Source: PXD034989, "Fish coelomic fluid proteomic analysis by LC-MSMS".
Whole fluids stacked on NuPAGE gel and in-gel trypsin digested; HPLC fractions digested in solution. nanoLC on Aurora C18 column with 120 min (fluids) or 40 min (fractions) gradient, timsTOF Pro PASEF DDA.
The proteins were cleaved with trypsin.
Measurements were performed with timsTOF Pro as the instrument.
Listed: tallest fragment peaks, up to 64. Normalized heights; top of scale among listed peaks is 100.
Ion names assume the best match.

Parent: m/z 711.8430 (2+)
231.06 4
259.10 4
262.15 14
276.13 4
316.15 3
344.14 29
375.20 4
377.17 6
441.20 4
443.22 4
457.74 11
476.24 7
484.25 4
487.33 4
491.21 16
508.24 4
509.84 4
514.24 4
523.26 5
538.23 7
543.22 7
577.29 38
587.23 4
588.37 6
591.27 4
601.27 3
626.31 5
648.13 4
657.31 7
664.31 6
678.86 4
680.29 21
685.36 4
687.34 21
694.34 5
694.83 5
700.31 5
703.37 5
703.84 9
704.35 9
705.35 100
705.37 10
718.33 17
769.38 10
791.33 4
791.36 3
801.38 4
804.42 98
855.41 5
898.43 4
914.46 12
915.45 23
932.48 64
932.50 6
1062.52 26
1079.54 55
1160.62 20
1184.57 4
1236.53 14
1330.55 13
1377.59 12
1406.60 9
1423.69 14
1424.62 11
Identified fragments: 262.15 y2 +SR | 377.17 y3 +D | 476.24 y4 +V | 577.29 y5 +T | 705.35 y6 +Q | 804.42 y7 +V | 932.48 y8 +Q | 1079.54 y9 +F | 231.06 b2 +DD | 344.14 b3 +I | 491.21 b4 +F | 718.33 b6 +QV | 687.34 y6-H2O | 914.46 y8-H2O | 915.45 y8-NH3 | 457.74 y8-H2O^2 | 1062.52 y9-NH3 | 601.27 b5-H2O | 316.15 a3 | 276.13 internal-FQ | 375.20 internal-FQV
Candidates:
1) DDIFQVQTVDSR [very high, 99%]
Calculated monoisotopic mass: 1421.6787 Da | Mass error: -5.1 ppm | Share of listed intensity explained: 65% | Bond coverage: 9 of 11 | Observed mass: 1421.671 Da | Residues whose order the peaks leave open: S11-R12